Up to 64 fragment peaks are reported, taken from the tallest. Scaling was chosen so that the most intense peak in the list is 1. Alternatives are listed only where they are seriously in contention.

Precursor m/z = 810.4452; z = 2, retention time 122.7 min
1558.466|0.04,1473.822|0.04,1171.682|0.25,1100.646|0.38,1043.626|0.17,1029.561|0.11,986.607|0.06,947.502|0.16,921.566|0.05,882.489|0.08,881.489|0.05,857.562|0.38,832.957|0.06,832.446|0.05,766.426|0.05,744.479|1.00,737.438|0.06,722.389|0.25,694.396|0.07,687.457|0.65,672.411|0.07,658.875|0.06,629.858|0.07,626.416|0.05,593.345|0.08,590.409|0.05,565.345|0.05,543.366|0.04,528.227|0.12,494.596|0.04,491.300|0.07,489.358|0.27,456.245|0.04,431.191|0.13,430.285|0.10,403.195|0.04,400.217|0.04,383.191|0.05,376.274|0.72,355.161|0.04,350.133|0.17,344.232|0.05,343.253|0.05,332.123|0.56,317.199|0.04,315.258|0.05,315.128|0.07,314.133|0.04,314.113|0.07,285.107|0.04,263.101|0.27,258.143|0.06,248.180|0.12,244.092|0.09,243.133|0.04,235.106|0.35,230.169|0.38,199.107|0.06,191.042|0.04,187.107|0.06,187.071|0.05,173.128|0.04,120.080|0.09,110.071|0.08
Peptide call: DFSVAGGELGPTLK[+229.1629]
Match probability: 99%
Mods: a TMT 6/10/11-plex tag on K14 | Elemental formula: C70[13C]4H119N16[15N]O23 | Theoretical neutral mass: 1618.8769 Da | Precursor error: -0.7 ppm | Explained intensity: 71% | Backbone bonds with an ion: 12 of 13 | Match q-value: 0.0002 | From protein: Long-chain-fatty-acid--CoA ligase ACSBG1 (ACSBG1, A0ABI7Z3X1) | Position in protein: 756-769 | Taxon: Felis catus | Observed mass: 1618.876 Da | Residues the ladder does not order: D1-F2
Peak annotations:
y1 +K[+229.1629] 376.274
y2 +L 489.358
y3 +T 590.409
y4 +P 687.457
y5 +G 744.479
y6 +L 857.562
y7 +E 986.607
y8 +G 1043.626
y9 +G 1100.646
y10 +A 1171.682
b2 +DF 263.101
b3 +S 350.133
b3-H2O 332.123
b4-H2O 431.191
a2 235.106
int. GE 187.071
int. SV 187.107
int. PT 199.107
int. EL 243.133
int. GGE 244.092
int. SVA 258.143
int. AGGE 315.128
imm. F 120.080
intact tag 230.169

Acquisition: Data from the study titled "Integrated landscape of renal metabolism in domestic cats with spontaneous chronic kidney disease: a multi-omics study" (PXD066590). Organism of origin: Felis catus. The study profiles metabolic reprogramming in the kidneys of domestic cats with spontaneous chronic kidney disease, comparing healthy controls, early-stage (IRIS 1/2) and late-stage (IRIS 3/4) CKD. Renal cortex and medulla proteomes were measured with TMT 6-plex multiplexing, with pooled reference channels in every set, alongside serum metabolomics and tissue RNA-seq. Sample details: material: kidney cortex. Digestion protease: trypsin. Instrument used: Orbitrap Fusion Lumos.